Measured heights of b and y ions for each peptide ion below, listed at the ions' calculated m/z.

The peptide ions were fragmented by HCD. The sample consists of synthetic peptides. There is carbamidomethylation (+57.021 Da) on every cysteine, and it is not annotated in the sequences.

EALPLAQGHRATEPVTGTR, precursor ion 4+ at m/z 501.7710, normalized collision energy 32
175.119 100 y1
201.087 160 b2
217.622 40 y4++
276.167 30 y2
314.171 20 b3
315.682 100 y6++
333.188 250 y3
434.236 999 y4
494.259 50 y14+++
531.953 70 y15+++
533.304 100 y5
544.296 40 y10++
564.304 719 y16+++
601.999 30 y17+++
612.826 70 y11++
630.357 220 y6
641.337 260 y12++
687.860 30 b13++
705.366 260 y13++
740.884 849 y14++
759.400 30 y7
797.426 420 y15++
845.953 80 y16++
860.447 20 y8
931.484 20 y9

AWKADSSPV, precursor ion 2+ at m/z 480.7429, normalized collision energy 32
118.086 40 y1
215.139 999 y2
258.124 80 b2
302.171 20 y3
386.219 10 b3
457.256 30 b4
572.283 40 b5
659.315 20 b6
703.362 80 y7
746.347 130 b7

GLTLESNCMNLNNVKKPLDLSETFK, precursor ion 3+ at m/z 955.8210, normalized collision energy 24
272.160 999 b3
514.287 200 b5
930.515 200 y16++
1049.551 400 y9
1076.050 400 y18++
1133.072 400 y19++
1176.588 999 y20++
1241.109 599 y21++

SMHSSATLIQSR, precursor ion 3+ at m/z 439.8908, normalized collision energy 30
175.119 220 y1
252.150 60 y4++
262.151 270 y2
356.139 130 b3
390.210 999 y3
443.171 100 b4
503.294 879 y4
530.203 50 b5
601.240 110 b6
616.378 200 y5
702.288 160 b7
717.425 20 y6
815.372 50 b8